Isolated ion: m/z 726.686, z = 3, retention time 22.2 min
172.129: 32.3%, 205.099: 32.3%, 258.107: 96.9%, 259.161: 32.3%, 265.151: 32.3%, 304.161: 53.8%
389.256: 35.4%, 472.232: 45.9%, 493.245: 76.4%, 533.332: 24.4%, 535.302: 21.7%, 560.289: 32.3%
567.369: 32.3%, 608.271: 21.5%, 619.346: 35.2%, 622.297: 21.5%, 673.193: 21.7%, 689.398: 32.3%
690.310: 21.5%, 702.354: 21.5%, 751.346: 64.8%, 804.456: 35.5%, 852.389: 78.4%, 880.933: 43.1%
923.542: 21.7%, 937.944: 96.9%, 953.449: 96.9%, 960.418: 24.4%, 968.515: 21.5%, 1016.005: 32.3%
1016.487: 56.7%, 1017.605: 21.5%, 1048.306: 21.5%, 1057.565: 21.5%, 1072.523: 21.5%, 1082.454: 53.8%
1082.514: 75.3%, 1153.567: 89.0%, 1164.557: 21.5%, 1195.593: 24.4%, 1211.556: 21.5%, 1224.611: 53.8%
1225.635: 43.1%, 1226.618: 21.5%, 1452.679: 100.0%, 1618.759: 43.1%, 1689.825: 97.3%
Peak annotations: 389.256 is y3 +TLR | 804.456 is y7 | 1153.567 is y10 +GEY | 1224.611 is y11 +A | 1618.759 is y15 | 1689.825 is y16 +A | 880.933 is y17(2+) +A | 937.944 is y18(2+) +N | 1016.005 is y20(2+) +GV | 205.099 is b2 +FG | 304.161 is b3 +V | 560.289 is b6 +NAA | 1082.514 is b12 | 1211.556 is b13 +E | 472.232 is b5-NH3
Putative peptide: FGVNAADAAHAGEYGQMVTLR, probability 0.99
PTMs: none
Elemental formula: C94H144N28O30S
Monoisotopic mass: 2177.0324 Da
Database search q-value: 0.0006
Neutral mass: 2177.036 Da
Order not fixed by the main ion series: D7-H10, G15-V18, T19-R21

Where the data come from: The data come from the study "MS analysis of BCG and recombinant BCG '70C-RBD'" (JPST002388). Recorded for this sample: organism: Mycobacterium bovis BCG; medium: Sauton medium; extract: SDS-PAGE gel band, in-gel trypsin digest. Cleavage enzyme: trypsin. Acquired on TripleTOF 5600.